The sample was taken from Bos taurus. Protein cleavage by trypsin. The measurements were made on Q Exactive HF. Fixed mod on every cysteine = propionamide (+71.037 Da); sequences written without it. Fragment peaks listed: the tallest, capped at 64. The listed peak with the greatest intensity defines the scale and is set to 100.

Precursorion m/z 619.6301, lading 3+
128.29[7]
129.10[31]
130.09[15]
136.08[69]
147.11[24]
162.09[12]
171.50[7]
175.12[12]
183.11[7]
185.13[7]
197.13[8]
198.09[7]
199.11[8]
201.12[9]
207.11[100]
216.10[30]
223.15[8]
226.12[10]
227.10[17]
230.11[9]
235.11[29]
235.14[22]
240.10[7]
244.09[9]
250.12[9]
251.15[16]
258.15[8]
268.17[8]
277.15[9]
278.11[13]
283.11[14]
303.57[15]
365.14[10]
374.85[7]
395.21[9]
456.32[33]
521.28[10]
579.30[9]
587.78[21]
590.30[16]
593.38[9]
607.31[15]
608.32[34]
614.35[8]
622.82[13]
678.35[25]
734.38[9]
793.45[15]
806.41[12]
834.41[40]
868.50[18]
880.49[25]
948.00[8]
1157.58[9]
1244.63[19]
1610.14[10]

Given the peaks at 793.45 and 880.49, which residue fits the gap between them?
Measured gap 87.04 versus residue mass 87.03: a match to serine (S).

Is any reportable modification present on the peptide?
Modifications to report: none.

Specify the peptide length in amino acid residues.
It contains 17 residues.

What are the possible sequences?
SFTNYSGGYSAEHPVIK
ID confidence: 99%
Competing matches: -

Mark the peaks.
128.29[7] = unknown
129.10[31] = y1-H2O
130.09[15] = y1-NH3
136.08[69] = imm. Y
147.11[24] = y1
162.09[12] = unknown
171.50[7] = unknown
175.12[12] = unknown
183.11[7] = unknown
185.13[7] = unknown
197.13[8] = unknown
198.09[7] = unknown
199.11[8] = unknown
201.12[9] = unknown
207.11[100] = a2
216.10[30] = unknown
223.15[8] = unknown
226.12[10] = unknown
227.10[17] = unknown
230.11[9] = unknown
235.11[29] = b2
235.14[22] = unknown
240.10[7] = unknown
244.09[9] = unknown
250.12[9] = unknown
251.15[16] = unknown
258.15[8] = unknown
268.17[8] = unknown
277.15[9] = unknown
278.11[13] = internal GGY
283.11[14] = unknown
303.57[15] = unknown
365.14[10] = internal NYS
374.85[7] = unknown
395.21[9] = unknown
456.32[33] = y4
521.28[10] = unknown
579.30[9] = y11++
587.78[21] = unknown
590.30[16] = unknown
593.38[9] = y5
607.31[15] = unknown
608.32[34] = unknown
614.35[8] = unknown
622.82[13] = y12++
678.35[25] = unknown
734.38[9] = unknown
793.45[15] = y7
806.41[12] = unknown
834.41[40] = unknown
868.50[18] = unknown
880.49[25] = y8
948.00[8] = unknown
1157.58[9] = y11
1244.63[19] = y12
1610.14[10] = unknown
Apparently also in the isolation window: HLQAASPELTQAAIM(+15.99)EK [z=3] - 251.15 -> b2, 521.28 -> b5, 607.31 -> y5, 608.32 -> b6, 678.35 -> y6, 834.41 -> b8